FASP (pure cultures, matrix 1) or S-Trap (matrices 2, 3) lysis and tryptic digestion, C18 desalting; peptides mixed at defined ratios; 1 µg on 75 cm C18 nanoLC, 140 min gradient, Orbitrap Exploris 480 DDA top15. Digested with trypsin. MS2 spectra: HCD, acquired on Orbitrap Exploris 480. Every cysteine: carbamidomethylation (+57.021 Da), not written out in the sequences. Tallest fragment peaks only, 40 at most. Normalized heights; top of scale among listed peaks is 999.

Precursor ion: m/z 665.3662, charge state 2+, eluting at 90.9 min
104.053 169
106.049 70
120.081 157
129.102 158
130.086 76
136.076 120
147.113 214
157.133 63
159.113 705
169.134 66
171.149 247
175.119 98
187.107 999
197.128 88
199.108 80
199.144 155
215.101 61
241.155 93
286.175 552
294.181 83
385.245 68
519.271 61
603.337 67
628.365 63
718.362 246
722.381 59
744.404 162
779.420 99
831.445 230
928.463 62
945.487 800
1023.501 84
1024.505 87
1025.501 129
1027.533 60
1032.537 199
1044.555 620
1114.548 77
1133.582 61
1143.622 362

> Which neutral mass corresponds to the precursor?
That works out to 1328.718 Da: (m/z − 1.00728) × 2.

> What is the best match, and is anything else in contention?
1) SVVVNLDDELVK - 99%

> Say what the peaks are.
147.113	y1
603.337	y5
718.362	y6
831.445	y7
945.487	y8
1044.555	y9
1143.622	y10
187.107	b2
286.175	b3
385.245	b4
129.102	y1-H2O
130.086	y1-NH3
928.463	y8-NH3
1027.533	y9-NH3
159.113	a2
171.149	internal VV-CO
199.144	internal VV

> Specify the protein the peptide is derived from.
proton-translocating NAD(P)(+) transhydrogenase (pntAA, Q1MBQ8, Rhizobium johnstonii), residues 348 to 359 (shared; other genes: 14).

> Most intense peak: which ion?
That's b2 at m/z 187.107, in other words the first 2 residues (SV), charge 1+.

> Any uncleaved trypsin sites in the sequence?
No.

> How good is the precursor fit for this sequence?
The theoretical value, m/z 665.3666, yields a relative error of -0.7 ppm.